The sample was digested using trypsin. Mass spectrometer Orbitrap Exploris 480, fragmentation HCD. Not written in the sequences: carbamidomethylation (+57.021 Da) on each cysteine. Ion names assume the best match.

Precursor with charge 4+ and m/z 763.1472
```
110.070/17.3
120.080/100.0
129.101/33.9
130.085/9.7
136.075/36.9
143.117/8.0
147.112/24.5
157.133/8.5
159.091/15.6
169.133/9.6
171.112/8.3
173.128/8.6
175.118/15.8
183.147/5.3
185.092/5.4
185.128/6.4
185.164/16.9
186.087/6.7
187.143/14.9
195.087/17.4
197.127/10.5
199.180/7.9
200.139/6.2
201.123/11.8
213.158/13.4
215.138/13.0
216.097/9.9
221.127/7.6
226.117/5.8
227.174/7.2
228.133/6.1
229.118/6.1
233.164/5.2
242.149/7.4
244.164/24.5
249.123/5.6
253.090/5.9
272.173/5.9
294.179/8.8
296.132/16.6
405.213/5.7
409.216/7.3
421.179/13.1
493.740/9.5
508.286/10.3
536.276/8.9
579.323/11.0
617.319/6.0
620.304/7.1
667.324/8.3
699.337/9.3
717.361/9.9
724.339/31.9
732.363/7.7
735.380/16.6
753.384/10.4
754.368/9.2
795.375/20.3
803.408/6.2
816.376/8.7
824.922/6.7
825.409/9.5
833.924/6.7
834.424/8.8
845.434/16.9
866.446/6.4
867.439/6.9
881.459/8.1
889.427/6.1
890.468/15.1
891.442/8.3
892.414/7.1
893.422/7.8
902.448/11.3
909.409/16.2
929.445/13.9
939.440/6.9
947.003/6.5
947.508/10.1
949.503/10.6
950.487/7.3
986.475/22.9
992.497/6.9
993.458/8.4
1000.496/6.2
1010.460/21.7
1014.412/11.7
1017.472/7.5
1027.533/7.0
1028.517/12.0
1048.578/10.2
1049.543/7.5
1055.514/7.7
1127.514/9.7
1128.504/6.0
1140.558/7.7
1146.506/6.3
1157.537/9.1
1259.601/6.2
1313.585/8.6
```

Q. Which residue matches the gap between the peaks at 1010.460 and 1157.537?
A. The gap equals 147.077 and corresponds to phenylalanine (F), which has a residue mass of 147.068.

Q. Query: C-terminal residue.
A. K = lysine.

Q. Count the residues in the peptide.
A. It has 29 residues.

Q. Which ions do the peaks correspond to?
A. y1+ (147.112); y2+ (294.179); y4+ (536.276); y5+ (667.324); y6+ (724.339); y7+ (795.375); y8+ (909.409); y9+ (1010.460); y10+ (1157.537); b2+ (195.087); b3+ (296.132); b4+ (409.216); b5+ (508.286); b6+ (579.323); b8+ (753.384); b10+ (949.503); b11+ (1048.578); b17++ (833.924); b18++ (890.468); b19++ (947.003); y1-H2O+ (129.101); y1-NH3+ (130.085); y3-NH3+ (405.213); y18-H2O++ (992.497); y21-NH3++ (1140.558); b8-H2O+ (735.380); b17-H2O++ (824.922); b18-H2O++ (881.459); int(VA-CO) (143.117); int(PV-CO) (169.133); int(VA) (171.112); int(SP) (185.092); int(IV-CO) (185.164); int(NA) (186.087); int(TI-CO) (187.143); int(PV) (197.127); int(LL-CO) (199.180); int(IV) (213.158); int(TI) (215.138); int(TN) (216.097); int(FT-CO) (221.127); int(LL) (227.174); int(FT) (249.123); int(HD) (253.090); int(PAHD) (421.179); immonium H (110.070); immonium F (120.080); b17++ iso1 (834.424); b19++ iso1 (947.508)

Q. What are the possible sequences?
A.
  GHTIVASSPVVPAHDPTLLFTNAGMNQFK - 0.99

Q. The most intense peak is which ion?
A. The peak at m/z 120.080 is immonium F: the immonium ion of phenylalanine.

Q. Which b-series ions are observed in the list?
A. b2, b3, b4, b5, b6, b8, b10, b11, b17, b18 and b19.